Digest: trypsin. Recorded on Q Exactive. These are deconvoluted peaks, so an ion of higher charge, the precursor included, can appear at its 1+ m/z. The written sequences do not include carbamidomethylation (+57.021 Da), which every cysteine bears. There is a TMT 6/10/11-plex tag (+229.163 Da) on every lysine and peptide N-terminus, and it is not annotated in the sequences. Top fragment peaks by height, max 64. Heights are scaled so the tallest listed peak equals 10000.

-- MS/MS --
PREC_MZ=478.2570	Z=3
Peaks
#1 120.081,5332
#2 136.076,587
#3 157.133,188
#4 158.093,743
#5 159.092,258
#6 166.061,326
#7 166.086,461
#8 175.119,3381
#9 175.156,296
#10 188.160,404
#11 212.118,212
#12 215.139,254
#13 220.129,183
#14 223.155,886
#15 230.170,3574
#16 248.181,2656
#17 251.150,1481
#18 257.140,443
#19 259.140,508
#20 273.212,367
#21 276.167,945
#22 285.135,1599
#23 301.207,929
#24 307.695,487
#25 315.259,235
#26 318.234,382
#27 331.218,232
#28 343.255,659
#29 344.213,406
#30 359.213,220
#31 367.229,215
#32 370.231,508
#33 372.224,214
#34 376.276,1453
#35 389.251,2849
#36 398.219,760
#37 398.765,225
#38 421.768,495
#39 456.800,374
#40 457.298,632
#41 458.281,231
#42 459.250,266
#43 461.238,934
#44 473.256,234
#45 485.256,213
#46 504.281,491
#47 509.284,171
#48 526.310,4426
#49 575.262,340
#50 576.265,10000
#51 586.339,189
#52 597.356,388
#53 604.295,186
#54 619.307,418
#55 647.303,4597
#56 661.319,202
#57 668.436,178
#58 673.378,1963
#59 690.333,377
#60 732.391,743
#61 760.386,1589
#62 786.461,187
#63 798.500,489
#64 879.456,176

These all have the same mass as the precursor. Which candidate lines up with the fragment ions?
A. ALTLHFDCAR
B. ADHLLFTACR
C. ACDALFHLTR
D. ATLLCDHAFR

C: ACDALFHLTR.

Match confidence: 99%
Peak labels:
* 120.08 = imm. F
* 158.09 = y1-NH3
* 175.12 = y1
* 215.14 = LT internal
* 223.16 = HL-CO internal
* 230.17 = tag ion
* 251.15 = HL internal
* 257.14 = FH-CO internal
* 259.14 = y2-NH3
* 273.21 = a1
* 276.17 = y2
* 285.14 = FH internal
* 301.21 = b1
* 372.22 = y3-NH3
* 389.25 = y3
* 398.22 = LFH internal
* 461.24 = b2
* 509.28 = y4-NH3
* 526.31 = y4
* 576.27 = b3
* 619.31 = a4
* 647.30 = b4
* 673.38 = y5
* 732.39 = a5
* 760.39 = b5
* 786.46 = y6